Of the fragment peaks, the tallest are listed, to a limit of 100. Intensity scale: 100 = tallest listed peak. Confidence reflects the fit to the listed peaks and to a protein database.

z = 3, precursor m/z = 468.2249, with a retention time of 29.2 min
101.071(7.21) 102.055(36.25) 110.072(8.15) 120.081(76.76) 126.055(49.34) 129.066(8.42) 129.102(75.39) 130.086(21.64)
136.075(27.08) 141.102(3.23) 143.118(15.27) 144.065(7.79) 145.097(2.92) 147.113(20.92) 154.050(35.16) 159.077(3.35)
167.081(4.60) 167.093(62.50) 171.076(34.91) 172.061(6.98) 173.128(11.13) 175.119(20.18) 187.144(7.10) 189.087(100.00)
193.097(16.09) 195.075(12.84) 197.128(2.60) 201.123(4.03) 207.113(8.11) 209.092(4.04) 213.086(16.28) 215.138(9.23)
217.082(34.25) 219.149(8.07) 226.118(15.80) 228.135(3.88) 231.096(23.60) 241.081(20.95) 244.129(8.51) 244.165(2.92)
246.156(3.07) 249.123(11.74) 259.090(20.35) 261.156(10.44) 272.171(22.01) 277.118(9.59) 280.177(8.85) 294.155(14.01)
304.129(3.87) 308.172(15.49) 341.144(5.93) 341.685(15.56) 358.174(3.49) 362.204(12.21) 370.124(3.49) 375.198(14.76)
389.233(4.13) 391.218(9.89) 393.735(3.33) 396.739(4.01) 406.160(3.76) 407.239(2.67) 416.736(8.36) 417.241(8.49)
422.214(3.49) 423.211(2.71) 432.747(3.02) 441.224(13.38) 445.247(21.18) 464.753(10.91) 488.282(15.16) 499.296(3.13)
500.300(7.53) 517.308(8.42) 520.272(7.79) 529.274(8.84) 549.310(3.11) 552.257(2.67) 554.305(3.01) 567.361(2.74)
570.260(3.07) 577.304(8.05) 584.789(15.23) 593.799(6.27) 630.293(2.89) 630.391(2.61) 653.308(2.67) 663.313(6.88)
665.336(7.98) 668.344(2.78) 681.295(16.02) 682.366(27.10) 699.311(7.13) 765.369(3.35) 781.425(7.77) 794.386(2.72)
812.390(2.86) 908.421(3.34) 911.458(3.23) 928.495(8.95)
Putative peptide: SEEEFVH[+57.0215]INNK
Chance of being right: 0.90
Modifications: carbamidomethylation on H7
Monoisotopic mass: 1401.6525 Da
Precursor error: +0.3 ppm
Bonds covered: 9 of 10
Fragment annotation:
y1	147.113
y2	261.156
y3	375.198
y4	488.282
y5	682.366
y5++	341.685
y6	781.425
y6++	391.218
y7	928.495
y7++	464.753
y8++	529.274
y9++	593.799
b2	217.082
y1-H2O	129.102
y1-NH3	130.086
y2-NH3	244.129
y3-NH3	358.174
y5-NH3	665.336
y8-H2O++	520.272
y9-H2O++	584.789
a2	189.087
internal-EEF	406.160
internal-VH[+57.0215]I	407.239
internal-H[+57.0215]IN	422.214
internal-FVH[+57.0215]	441.224
internal-FVH[+57.0215]I	554.305
imm(E)	102.055
imm(H)	110.072
imm(F)	120.081

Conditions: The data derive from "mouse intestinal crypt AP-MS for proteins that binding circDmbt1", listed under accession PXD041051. Sample species: Mus musculus. The protease here was trypsin. Note that the data were acquired on Q Exactive with HCD fragmentation.